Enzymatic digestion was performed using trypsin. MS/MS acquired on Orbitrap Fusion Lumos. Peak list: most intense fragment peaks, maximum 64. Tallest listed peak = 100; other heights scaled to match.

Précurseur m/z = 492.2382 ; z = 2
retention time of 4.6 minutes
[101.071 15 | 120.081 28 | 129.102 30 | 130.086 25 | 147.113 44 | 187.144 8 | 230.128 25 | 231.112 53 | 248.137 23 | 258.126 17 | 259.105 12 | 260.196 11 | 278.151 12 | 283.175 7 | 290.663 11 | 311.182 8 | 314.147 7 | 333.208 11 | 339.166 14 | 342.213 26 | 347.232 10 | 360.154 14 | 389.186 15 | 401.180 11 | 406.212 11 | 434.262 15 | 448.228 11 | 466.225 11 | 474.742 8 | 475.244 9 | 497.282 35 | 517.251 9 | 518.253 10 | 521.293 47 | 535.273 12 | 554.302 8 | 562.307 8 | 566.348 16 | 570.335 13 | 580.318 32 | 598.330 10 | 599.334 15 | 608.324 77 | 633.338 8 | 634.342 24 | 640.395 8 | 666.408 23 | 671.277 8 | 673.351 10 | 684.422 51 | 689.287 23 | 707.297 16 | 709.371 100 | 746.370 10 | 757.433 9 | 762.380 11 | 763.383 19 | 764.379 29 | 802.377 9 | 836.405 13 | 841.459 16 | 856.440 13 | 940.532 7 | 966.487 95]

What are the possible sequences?
[Gln->pyro-Glu]-QYTSSSSIK
Probability correct: 0.99

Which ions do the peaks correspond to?
147.113 (y1), 260.196 (y2), 347.232 (y3), 434.262 (y4), 521.293 (y5), 608.324 (y6), 709.371 (y7), 129.102 (y1-H2O), 130.086 (y1-NH3), 101.071 (immonium Q)

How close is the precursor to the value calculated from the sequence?
A theoretical m/z of 492.2376 puts the error at +1.1 ppm.

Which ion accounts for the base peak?
m/z: 709.371 | Ion: y7 | Description: the last 7 residues (TSSSSIK), charge 1+

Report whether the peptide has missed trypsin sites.
There are none.